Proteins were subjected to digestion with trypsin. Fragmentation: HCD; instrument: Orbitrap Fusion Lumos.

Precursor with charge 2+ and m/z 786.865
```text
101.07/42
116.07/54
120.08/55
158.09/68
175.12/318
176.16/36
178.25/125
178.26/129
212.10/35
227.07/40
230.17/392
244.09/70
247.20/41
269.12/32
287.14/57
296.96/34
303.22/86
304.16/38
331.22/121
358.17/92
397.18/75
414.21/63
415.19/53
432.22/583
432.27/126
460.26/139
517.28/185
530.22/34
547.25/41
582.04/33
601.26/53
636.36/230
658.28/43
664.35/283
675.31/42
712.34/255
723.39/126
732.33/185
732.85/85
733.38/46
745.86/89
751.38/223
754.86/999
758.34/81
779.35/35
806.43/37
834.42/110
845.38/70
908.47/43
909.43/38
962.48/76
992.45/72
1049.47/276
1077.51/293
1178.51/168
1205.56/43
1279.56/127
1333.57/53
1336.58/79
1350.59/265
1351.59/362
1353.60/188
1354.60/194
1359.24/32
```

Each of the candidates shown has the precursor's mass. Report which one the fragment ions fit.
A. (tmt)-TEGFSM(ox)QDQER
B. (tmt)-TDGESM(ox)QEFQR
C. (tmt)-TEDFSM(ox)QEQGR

A, that is, (tmt)-TEGFSM(ox)QDQER.

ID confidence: 99%
Matched peaks: Q immonium = 101.07, F immonium = 120.08, y1-NH3 = 158.09, y1 = 175.12, intact tag = 230.17, y2-NH3 = 287.14, a1 = 303.22, y2 = 304.16, b1 = 331.22, y3-H2O = 414.21, y3-NH3 = 415.19, y3 = 432.22, a2 = 432.27, b2 = 460.26, b3 = 517.28, y4-NH3 = 530.22, y4 = 547.25, a4 = 636.36, y5-NH3 = 658.28, b4 = 664.35, y5 = 675.31, a5 = 723.39, b5-H2O = 733.38, b5 = 751.38, p-CH4SO^2 = 754.86, y6-CH4SO = 758.34, b6-CH4SO = 834.42, y7-CH4SO = 845.38, b7-CH4SO = 962.48, y8-CH4SO = 992.45, y9-CH4SO = 1049.47, b8-CH4SO = 1077.51, y10-CH4SO = 1178.51, b9-CH4SO = 1205.56